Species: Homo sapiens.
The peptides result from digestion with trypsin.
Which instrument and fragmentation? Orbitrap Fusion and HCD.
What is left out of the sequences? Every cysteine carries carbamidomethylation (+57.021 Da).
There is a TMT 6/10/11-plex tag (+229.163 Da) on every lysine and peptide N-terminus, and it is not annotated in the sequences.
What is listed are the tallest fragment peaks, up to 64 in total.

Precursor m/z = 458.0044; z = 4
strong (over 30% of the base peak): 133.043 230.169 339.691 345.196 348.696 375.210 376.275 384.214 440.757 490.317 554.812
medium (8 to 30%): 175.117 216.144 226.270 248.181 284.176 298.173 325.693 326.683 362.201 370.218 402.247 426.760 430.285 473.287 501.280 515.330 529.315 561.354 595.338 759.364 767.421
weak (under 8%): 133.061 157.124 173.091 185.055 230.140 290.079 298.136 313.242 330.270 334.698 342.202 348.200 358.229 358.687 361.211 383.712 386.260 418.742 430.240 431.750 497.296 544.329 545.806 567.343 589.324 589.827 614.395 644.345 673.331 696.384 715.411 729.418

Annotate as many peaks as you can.
384.214 [b5(2+)] | 230.169 [cleaved tag] | 490.317 [y2] | 440.757 [b6(2+)] | 376.275 [y1] | 348.696 [b4(2+)] | 375.210 [b5-H2O(2+)] | 339.691 [b4-H2O(2+)] | 133.043 [imm C(cam)] | 345.196 [b1] | 554.812 [b8(2+)] | 298.173 [b3(2+)] | 473.287 [y2-NH3] | 595.338 [b3] | 561.354 [y3] | 430.285 [a2] | 767.421 [b5] | 545.806 [b8-H2O(2+)] | 431.750 [b6-H2O(2+)] | 497.296 [b7(2+)] | 567.343 [a3] | 173.091 [internal TA] | 696.384 [b4] | 544.329 [y3-NH3] | 342.202 [internal LLD]

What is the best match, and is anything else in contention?
  DIHTALLDCANK	99%

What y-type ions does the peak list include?
y1, y2 and y3.

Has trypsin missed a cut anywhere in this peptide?
Missed cleavages: none.

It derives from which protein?
Mediator of RNA polymerase II transcription subunit 29 (MED29, Q9NX70), residues 173 to 184.